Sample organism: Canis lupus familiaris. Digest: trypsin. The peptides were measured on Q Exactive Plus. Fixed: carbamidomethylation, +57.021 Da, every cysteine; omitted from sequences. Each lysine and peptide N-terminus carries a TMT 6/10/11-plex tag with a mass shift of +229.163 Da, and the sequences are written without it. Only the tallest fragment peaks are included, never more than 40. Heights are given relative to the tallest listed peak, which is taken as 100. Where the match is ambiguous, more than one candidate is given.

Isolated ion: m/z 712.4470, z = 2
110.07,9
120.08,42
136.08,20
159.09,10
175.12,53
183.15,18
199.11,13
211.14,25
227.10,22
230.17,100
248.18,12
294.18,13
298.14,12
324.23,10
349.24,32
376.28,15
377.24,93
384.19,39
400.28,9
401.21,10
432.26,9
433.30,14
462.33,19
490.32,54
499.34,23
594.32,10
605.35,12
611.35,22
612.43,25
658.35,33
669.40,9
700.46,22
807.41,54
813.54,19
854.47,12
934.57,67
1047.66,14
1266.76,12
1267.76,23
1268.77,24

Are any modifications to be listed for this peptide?
No, none.

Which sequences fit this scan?
FIPLIPLPER
Reliability: very strong
Lower-ranked matches: none in contention

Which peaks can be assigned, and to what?
immonium F at 120.08, y1 at 175.12, IP-CO internal at 183.15, PE-CO internal at 199.11, IP internal at 211.14, PE internal at 227.10, tag ion at 230.17, IPL internal at 324.23, a1 at 349.24, b1 at 377.24, y3-NH3 at 384.19, y3 at 401.21, a2 at 462.33, b2 at 490.32, y5-NH3 at 594.32, y5 at 611.35, b4 at 700.46, b5 at 813.54, y8 at 934.57, y9 at 1047.66
Probably mixed in: LFDSDPITVM(+15.99)IPEAVSR/3 at m/z 712.38, with y4 at 432.26, b3 at 605.35, y6 at 658.35, b5 at 807.41